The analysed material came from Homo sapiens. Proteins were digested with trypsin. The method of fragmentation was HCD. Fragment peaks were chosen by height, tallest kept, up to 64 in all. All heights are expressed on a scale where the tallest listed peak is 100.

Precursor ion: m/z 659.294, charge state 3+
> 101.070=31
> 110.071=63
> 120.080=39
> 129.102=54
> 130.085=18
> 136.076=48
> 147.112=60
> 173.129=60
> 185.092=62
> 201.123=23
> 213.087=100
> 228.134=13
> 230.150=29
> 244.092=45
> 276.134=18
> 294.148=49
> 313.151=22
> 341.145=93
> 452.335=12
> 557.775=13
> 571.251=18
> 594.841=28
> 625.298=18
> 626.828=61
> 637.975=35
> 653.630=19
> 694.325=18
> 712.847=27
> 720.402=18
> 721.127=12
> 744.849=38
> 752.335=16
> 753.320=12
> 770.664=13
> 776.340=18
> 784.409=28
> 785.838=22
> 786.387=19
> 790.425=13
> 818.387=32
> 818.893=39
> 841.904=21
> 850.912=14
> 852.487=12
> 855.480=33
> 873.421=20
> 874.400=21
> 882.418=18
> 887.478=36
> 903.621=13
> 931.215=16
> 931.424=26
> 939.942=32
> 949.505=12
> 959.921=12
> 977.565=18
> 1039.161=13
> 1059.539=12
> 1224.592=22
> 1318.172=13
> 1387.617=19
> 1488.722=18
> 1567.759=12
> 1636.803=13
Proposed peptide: PDQFTYTSDHFETIM(ox)K
Probability: 0.90
Other contenders: -
Monoisotopic mass: 1974.8669 Da | Cleavages seen: 8 of 15 | From protein: Bifunctional glutamate/proline--tRNA ligase (EPRS1, P07814) | Position in protein: 263-278 | Organism: Homo sapiens | Stretches of unproven order: P1-D2, T7-H10, F11-I14
Peak labels:
Q immonium	101.070
H immonium	110.071
F immonium	120.080
y1-H2O	129.102
y1-NH3	130.085
Y immonium	136.076
y1	147.112
a2	185.092
b2	213.087
y2-CH4SO	230.150
int. DQ	244.092
int. QF	276.134
y2	294.148
a3	313.151
b3	341.145
b5-H2O	571.251
precursor-NH3 3+	653.630
y11 2+	694.325
y12-CH4SO 2+	712.847
y6-CH4SO	720.402
y12 2+	744.849
b6	752.335
b13-H2O 2+	776.340
y6	784.409
y13 2+	818.387
y13 2+ 13C	818.893
y14 2+	882.418
y15-NH3 2+	931.424
y11	1387.617